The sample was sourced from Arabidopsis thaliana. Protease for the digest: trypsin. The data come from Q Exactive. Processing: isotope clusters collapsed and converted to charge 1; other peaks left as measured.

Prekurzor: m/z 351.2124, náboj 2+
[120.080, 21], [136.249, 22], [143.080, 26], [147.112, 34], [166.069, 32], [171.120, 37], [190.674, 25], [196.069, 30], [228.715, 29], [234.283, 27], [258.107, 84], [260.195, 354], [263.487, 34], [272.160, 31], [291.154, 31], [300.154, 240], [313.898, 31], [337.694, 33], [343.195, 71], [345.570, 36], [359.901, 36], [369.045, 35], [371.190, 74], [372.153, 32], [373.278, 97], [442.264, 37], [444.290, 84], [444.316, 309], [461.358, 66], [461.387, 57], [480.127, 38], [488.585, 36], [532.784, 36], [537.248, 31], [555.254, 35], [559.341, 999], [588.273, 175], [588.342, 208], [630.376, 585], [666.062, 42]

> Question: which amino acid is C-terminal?
Lysine [K].

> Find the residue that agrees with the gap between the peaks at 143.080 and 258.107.
Taking the difference yields 115.027, in agreement with aspartate (D), residue mass 115.027.

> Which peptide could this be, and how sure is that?
1) AADAILK - firm, 99%

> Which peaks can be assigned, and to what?
143.080 -> b2, 147.112 -> y1, 258.107 -> b3, 260.195 -> y2, 300.154 -> internal DAI, 371.190 -> internal ADAI, 373.278 -> y3, 444.316 -> y4, 559.341 -> y5, 630.376 -> y6

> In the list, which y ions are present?
y1, y2, y3, y4, y5 and y6.

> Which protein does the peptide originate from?
N-terminal acetyltransferase A complex auxiliary subunit NAA15 (NAA15, Q8VZM1), residues 31 to 37.

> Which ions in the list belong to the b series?
b2 and b3.

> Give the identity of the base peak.
That peak, m/z 559.341, is y5: the last 5 residues (DAILK), charge 1+.